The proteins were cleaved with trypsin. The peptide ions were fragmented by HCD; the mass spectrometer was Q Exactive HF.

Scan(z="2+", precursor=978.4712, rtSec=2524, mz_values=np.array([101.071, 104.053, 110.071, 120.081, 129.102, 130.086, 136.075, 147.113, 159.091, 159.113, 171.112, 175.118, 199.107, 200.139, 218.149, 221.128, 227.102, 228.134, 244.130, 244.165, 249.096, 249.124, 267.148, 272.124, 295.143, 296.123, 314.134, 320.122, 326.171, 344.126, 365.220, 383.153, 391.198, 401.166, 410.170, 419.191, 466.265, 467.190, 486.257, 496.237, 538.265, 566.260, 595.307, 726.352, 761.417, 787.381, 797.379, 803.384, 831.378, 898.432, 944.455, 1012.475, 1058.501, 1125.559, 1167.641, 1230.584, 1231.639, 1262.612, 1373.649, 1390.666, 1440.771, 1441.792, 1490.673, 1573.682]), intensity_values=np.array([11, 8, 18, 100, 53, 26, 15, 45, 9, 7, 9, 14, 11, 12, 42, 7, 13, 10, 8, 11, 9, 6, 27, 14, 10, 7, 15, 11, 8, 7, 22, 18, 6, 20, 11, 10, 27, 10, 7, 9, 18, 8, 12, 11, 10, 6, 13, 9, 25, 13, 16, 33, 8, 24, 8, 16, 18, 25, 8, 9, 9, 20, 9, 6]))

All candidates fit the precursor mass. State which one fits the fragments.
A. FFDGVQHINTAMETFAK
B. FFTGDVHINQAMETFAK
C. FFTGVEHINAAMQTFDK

A, peptide FFDGVQHINTAMETFAK.

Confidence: 0.99
Peak annotations: 101.071 imm Q, 104.053 imm M, 110.071 imm H, 120.081 imm F, 129.102 y1-H2O, 130.086 y1-NH3, 147.113 y1, 200.139 y2-H2O, 218.149 y2, 221.128 internal TF-CO, 228.134 internal VQ, 249.124 internal TF, 267.148 a2, 272.124 internal DGV, 295.143 b2, 320.122 internal FDG, 365.220 y3, 410.170 b3, 419.191 internal FDGV, 466.265 y4, 467.190 b4, 538.265 a5, 566.260 b5, 595.307 y5, 726.352 y6, 797.379 y7, 803.384 a7, 831.378 b7, 898.432 y8, 944.455 b8, 1012.475 y9, 1058.501 b9, 1125.559 y10, 1230.584 b11, 1262.612 y11, 1373.649 y12-NH3, 1390.666 y12, 1490.673 b13